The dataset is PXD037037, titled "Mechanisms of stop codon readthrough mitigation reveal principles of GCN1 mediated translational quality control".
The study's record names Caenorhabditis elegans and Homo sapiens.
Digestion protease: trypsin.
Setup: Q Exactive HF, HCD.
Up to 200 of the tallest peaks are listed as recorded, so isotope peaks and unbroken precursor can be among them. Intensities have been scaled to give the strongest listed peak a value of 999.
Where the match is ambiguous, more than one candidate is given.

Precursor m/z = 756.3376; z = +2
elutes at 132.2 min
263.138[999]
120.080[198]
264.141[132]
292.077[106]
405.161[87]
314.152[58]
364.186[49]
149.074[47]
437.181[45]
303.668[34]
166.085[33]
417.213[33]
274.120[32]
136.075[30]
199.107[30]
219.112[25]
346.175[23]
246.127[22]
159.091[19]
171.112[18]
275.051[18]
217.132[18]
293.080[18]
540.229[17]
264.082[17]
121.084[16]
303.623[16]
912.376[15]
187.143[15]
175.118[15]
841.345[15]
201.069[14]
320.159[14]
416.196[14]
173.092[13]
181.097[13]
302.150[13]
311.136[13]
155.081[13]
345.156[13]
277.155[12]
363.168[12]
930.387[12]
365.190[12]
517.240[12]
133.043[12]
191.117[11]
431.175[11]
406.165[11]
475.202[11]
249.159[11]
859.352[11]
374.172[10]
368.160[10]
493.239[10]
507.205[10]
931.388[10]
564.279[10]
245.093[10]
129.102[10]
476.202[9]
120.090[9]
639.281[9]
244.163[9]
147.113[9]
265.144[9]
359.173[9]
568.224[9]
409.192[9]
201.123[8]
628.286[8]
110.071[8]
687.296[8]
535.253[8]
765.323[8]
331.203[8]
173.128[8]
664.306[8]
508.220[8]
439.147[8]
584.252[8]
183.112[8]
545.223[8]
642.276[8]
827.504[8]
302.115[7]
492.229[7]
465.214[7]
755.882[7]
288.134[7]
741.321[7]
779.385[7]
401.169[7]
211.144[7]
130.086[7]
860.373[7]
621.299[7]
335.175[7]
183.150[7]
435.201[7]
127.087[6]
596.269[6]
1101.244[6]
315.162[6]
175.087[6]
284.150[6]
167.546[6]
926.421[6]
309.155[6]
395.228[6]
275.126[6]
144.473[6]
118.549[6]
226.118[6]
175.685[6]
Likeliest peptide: MC[Carbamidomethyl]LYFGSAFATPF - very high, 99%
PTMs: carbamidomethylation on C2
Chemical formula: C72H98N14O18S2
Calculated mass: 1510.6625 Da
Mass error: -1.2 ppm
Explained intensity: 73%
Cleavages seen: 8 of 12
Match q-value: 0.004
Taxon: Homo sapiens
Observed mass: 1510.661 Da
Termini: one end was not made by the enzyme
Residues the ladder does not order: M1-C2, F5-S7, F9-A10
Peak assignments: 166.085 is y1+; 263.138 is y2+; 364.186 is y3+; 292.077 is b2+; 405.161 is b3+; 568.224 is b4+; 859.352 is b7+; 930.387 is b8+; 346.175 is y3-H2O+; 417.213 is y4-H2O+; 564.279 is y5-H2O+; 912.376 is b8-H2O+; 264.082 is a2+; 540.229 is a4+; 155.081 is int. AT-H2O; 171.112 is int. TP-CO; 173.092 is int. AT; 181.097 is int. TP-H2O; 191.117 is int. AF-CO; 199.107 is int. TP; 219.112 is int. AF; 246.127 is int. C[Carbamidomethyl]L-CO; 249.159 is int. LY-CO; 274.120 is int. C[Carbamidomethyl]L; 277.155 is int. LY; 302.150 is int. FAT-H2O; 311.136 is int. YF; 320.159 is int. FAT; 363.168 is int. FGSA; 368.160 is int. YFG; 584.252 is int. C[Carbamidomethyl]LYF; 120.080 is imm F; 133.043 is imm C(cam); 136.075 is imm Y; 121.084 is imm F 13C; 264.141 is y2+ 13C; 265.144 is y2+ 13C2; 275.126 is int. C[Carbamidomethyl]L 13C; 293.080 is b2+ 13C; 365.190 is y3+ 13C; 406.165 is b3+ 13C; 931.388 is b8+ 13C